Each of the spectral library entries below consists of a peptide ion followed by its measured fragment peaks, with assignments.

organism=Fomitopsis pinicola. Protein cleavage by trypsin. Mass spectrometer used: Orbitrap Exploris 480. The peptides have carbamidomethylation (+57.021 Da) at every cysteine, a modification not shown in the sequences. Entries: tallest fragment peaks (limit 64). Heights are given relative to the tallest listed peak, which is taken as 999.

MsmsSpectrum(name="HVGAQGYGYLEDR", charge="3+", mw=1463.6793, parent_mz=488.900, ions=[
    (120.081, 47),
    (127.087, 62),
    (129.066, 36, "GA internal"),
    (129.103, 44),
    (130.087, 31),
    (136.076, 999, "imm. Y"),
    (145.097, 189),
    (147.113, 86),
    (155.082, 99),
    (158.093, 28, "y1-NH3"),
    (171.149, 22),
    (173.092, 112),
    (175.090, 32),
    (175.119, 168, "y1"),
    (193.097, 156, "GY-CO internal"),
    (209.140, 72, "a2"),
    (217.097, 18),
    (221.092, 39, "GY internal"),
    (226.119, 66),
    (226.561, 68),
    (233.133, 33),
    (234.124, 34),
    (237.135, 84, "b2"),
    (243.109, 17),
    (246.181, 27),
    (247.130, 61, "b5(2+)"),
    (249.160, 28),
    (273.120, 23, "y2-NH3"),
    (275.640, 24, "b6(2+)"),
    (290.147, 115, "y2"),
    (294.157, 33, "b3"),
    (312.178, 18),
    (356.193, 19, "VGAQ internal"),
    (365.194, 91, "b4"),
    (374.150, 23),
    (382.220, 78),
    (400.984, 71),
    (418.996, 93),
    (419.189, 147, "y3"),
    (445.188, 19),
    (451.206, 21),
    (473.310, 31),
    (493.254, 49, "b5"),
    (503.255, 23),
    (522.280, 51, "a6"),
    (532.273, 256, "y4"),
    (533.264, 75),
    (550.274, 247, "b6"),
    (558.274, 34),
    (584.343, 27),
    (601.368, 75),
    (602.348, 28),
    (685.339, 24, "a7"),
    (695.337, 100, "y5"),
    (713.336, 23, "b7"),
    (716.370, 57),
    (732.411, 100),
    (752.358, 336, "y6"),
    (770.359, 70, "b8"),
    (803.445, 173),
    (873.421, 31),
    (915.426, 22, "y7"),
    (933.418, 18, "b9"),
    (972.435, 40, "y8")
])
Conf.: 99%

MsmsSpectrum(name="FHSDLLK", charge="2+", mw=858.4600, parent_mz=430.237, ions=[
    (120.081, 334, "imm. F"),
    (129.102, 334, "y1-H2O"),
    (130.086, 362, "y1-NH3"),
    (147.113, 492, "y1"),
    (149.045, 162),
    (155.118, 26),
    (158.964, 52),
    (166.061, 164),
    (167.055, 167),
    (169.053, 26),
    (173.129, 35),
    (175.119, 86),
    (187.145, 27),
    (208.953, 122),
    (210.950, 42),
    (212.119, 91),
    (217.957, 28),
    (220.926, 34),
    (225.043, 40),
    (225.100, 36),
    (226.551, 231),
    (257.140, 197, "a2"),
    (260.197, 119, "y2"),
    (262.937, 79),
    (268.108, 159),
    (284.127, 26),
    (285.135, 403, "b2"),
    (296.924, 42),
    (304.164, 34),
    (316.150, 195, "SDL internal"),
    (325.988, 40),
    (340.123, 86, "HSD internal"),
    (341.018, 80),
    (342.019, 203),
    (343.997, 33),
    (344.975, 97),
    (347.696, 87, "y6-H2O(2+)"),
    (356.703, 396, "y6(2+)"),
    (359.028, 385),
    (360.029, 999),
    (361.026, 490),
    (373.281, 92, "y3"),
    (412.719, 38),
    (415.033, 34),
    (421.234, 31, "parent-H2O(2+)"),
    (425.211, 27),
    (453.210, 118, "HSDL internal"),
    (469.181, 33, "b4-H2O"),
    (487.193, 124, "b4"),
    (501.246, 51),
    (538.296, 27),
    (554.267, 26),
    (566.292, 92),
    (572.281, 84, "a5"),
    (575.341, 248, "y5"),
    (582.270, 39, "b5-H2O"),
    (600.273, 109, "b5"),
    (601.284, 48),
    (661.325, 34),
    (696.352, 26),
    (712.400, 58, "y6"),
    (713.373, 37),
    (715.385, 26),
    (748.346, 49)
])
Conf.: 99%

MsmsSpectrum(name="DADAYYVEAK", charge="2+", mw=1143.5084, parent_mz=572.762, ions=[
    (120.081, 256),
    (128.318, 88),
    (129.102, 331, "y1-H2O"),
    (136.076, 199, "imm. Y"),
    (147.113, 182, "y1"),
    (156.613, 79),
    (157.135, 102),
    (159.077, 337, "a2"),
    (175.119, 136),
    (183.077, 102),
    (187.071, 210, "b2"),
    (200.104, 269),
    (226.531, 431),
    (226.563, 999),
    (238.586, 95),
    (251.102, 88),
    (294.182, 135),
    (300.155, 99, "VEA internal"),
    (302.099, 227, "b3"),
    (327.436, 115),
    (347.191, 101, "y3"),
    (404.628, 91),
    (473.704, 94),
    (477.208, 101),
    (609.326, 151, "y5"),
    (619.313, 102),
    (633.340, 121),
    (749.367, 122),
    (833.447, 260),
    (946.535, 238),
    (1033.538, 131),
    (1051.148, 101),
    (1087.472, 110)
])
Conf.: 98%

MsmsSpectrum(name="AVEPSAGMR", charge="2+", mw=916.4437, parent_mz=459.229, ions=[
    (129.065, 140, "AG internal"),
    (129.102, 407),
    (130.086, 119),
    (136.075, 69),
    (143.118, 928, "a2"),
    (145.097, 111),
    (147.113, 194),
    (158.092, 59, "y1-NH3"),
    (158.964, 80),
    (159.076, 39, "SA internal"),
    (171.113, 568, "b2"),
    (173.092, 72),
    (175.119, 220, "y1"),
    (181.098, 45),
    (183.114, 38),
    (197.128, 252),
    (200.140, 47),
    (203.102, 51),
    (209.092, 78),
    (212.104, 49),
    (215.138, 78),
    (226.534, 131),
    (226.566, 144),
    (231.099, 50),
    (239.113, 42),
    (240.097, 75),
    (246.154, 123),
    (246.182, 105),
    (296.123, 46),
    (309.655, 255, "y6(2+)"),
    (342.904, 51),
    (352.030, 37),
    (360.914, 96),
    (363.180, 167, "y3"),
    (364.906, 127),
    (373.181, 39),
    (382.919, 58),
    (387.696, 71),
    (424.184, 36),
    (434.218, 121, "y4"),
    (444.740, 39),
    (449.752, 99),
    (450.262, 47),
    (501.259, 51),
    (501.765, 60),
    (517.309, 47),
    (521.248, 224, "y5"),
    (523.217, 35),
    (531.350, 39),
    (540.243, 73),
    (557.774, 44),
    (565.780, 148),
    (601.269, 56),
    (616.380, 72),
    (618.302, 999, "y6"),
    (653.322, 81),
    (660.388, 54),
    (661.401, 36),
    (687.420, 43),
    (717.423, 194),
    (729.337, 99, "y7-H2O"),
    (744.428, 44),
    (747.345, 297, "y7"),
    (788.459, 179)
])
Conf.: 99%

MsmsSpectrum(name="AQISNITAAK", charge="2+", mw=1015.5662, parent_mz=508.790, ions=[
    (120.081, 421),
    (129.102, 286, "y1-H2O"),
    (130.086, 140, "y1-NH3"),
    (130.242, 69),
    (136.075, 231),
    (145.465, 74),
    (147.112, 319, "y1"),
    (158.092, 179),
    (158.454, 81),
    (166.050, 105),
    (172.070, 80),
    (175.119, 364),
    (177.101, 91),
    (183.076, 474, "b2-NH3"),
    (200.103, 999, "b2"),
    (202.082, 124, "SN internal"),
    (204.134, 186),
    (226.538, 670),
    (226.570, 358),
    (258.141, 88),
    (289.185, 152, "y3"),
    (292.133, 79),
    (351.202, 150),
    (362.180, 99),
    (390.235, 175, "y4"),
    (413.856, 86),
    (415.816, 81),
    (422.000, 79),
    (443.670, 205),
    (476.241, 96),
    (488.039, 139),
    (490.240, 157),
    (704.398, 515, "y7"),
    (705.392, 207),
    (817.477, 592, "y8"),
    (928.506, 83, "y9-NH3")
])
Conf.: 99%